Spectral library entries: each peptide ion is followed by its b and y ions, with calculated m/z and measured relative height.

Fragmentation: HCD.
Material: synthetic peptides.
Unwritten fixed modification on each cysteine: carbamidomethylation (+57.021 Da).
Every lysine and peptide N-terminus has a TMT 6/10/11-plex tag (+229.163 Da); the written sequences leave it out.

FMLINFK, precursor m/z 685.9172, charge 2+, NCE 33
376.276 53 y1
377.239 100 b1
508.279 70 b2
523.344 36 y2
621.363 73 b3
637.387 73 y3
734.447 42 b4
750.471 41 y4
848.490 17 b5
863.555 24 y5
994.596 28 y6

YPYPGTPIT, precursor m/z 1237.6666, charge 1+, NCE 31
233.150 1 y2
330.202 28 y3
393.234 92 b1
431.250 5 y4
490.286 26 b2
585.324 61 y6
653.350 100 b3
748.388 8 y7
750.402 2 b4
807.424 24 b5
845.440 31 y8
908.472 62 b6
1118.608 14 b8

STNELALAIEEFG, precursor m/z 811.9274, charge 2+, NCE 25
223.108 26 y2
352.150 6 y3
481.193 9 y4
594.277 6 y5
661.335 6 b4
665.314 6 y6
774.419 21 b5
845.457 74 b6
958.541 65 b7
1029.578 100 b8
1142.662 44 b9
1271.704 18 b10
1400.747 15 b11

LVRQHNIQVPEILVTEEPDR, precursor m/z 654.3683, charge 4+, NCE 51
175.119 63 y1
194.103 2 y3(2+)
290.146 3 y2
299.716 4 b3(2+)
326.533 7 b6(3+)
343.254 12 b1
363.745 3 b4(2+)
387.199 46 y3
406.914 2 b8(3+)
432.274 21 b5(2+)
442.323 5 b2
489.296 100 b6(2+)
516.241 16 y4
545.838 44 b7(2+)
598.424 4 b3
609.867 100 b8(2+)
645.284 8 y5
659.401 14 b9(2+)
707.928 1 b10(2+)
726.482 3 b4
746.332 19 y6
772.449 4 b11(2+)
845.400 9 y7
863.541 3 b5
958.484 2 y8
977.584 4 b6
1090.668 3 b7
1218.727 2 b8